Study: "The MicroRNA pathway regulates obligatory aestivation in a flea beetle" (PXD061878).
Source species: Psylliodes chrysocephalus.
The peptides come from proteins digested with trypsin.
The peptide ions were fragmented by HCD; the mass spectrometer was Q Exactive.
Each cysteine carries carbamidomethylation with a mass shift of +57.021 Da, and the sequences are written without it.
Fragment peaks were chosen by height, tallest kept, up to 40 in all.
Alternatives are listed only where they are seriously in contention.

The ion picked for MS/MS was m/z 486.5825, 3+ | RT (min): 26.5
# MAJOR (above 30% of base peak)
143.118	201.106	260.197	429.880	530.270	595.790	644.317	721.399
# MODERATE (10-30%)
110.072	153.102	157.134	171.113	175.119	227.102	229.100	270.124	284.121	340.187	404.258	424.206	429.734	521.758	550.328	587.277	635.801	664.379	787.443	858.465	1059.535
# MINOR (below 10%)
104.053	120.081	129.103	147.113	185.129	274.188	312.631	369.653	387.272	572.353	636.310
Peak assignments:
immonium M	104.053
immonium H	110.072
a2	143.118
b2-H2O	153.102
b2	171.113
y1	175.119
int(PM-CO)	201.106
int(PM)	229.100
y2	274.188
y3	387.272
y7 2+	429.734
y11 3+	429.880
y9-NH3 2+	521.758
y9 2+	530.270
y10-NH3 2+	587.277
y10 2+	595.790
y11-NH3 2+	635.801
y11 2+	644.317
y5	664.379
y6	721.399
y7	858.465
y9	1059.535
Leading candidate: GLPMSNHGNYIVR, firm, 99%
Chemical formula: C63H100N20O18S
Monoisotopic mass: 1456.7245 Da
Precursor error: +0.8 ppm
Bonds covered: 9 of 12
Source protein: Electron transfer flavoprotein-ubiquinone oxidoreductase (PSYICH_LOCUS3853, A0A9P0CIP4)
Position in protein: 146-158
Taxon: Psylliodes chrysocephalus